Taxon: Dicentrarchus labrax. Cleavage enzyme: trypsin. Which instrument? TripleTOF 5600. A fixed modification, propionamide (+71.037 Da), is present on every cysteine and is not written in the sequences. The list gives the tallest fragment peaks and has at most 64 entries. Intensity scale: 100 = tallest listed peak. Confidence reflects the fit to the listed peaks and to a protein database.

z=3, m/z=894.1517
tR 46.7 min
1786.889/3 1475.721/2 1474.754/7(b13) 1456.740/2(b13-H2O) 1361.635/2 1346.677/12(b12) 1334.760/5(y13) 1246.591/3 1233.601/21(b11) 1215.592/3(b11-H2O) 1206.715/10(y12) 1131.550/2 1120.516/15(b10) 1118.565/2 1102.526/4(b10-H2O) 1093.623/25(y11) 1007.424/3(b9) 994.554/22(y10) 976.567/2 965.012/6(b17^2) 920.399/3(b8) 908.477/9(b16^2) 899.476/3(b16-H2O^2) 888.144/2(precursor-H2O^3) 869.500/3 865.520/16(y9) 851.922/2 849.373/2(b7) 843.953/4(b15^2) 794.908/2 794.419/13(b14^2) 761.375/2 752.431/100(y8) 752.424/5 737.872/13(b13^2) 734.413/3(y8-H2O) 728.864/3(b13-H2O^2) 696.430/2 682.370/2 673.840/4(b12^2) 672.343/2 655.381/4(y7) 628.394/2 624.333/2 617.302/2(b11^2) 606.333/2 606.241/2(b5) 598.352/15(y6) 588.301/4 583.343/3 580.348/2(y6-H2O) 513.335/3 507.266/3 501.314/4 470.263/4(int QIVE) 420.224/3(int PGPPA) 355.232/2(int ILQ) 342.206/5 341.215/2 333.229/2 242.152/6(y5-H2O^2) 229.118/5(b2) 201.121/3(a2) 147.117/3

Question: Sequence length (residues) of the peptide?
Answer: 25 residues.

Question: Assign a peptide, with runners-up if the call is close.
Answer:
* VEDFDDKASLILQIVELPGPPASVK - 99%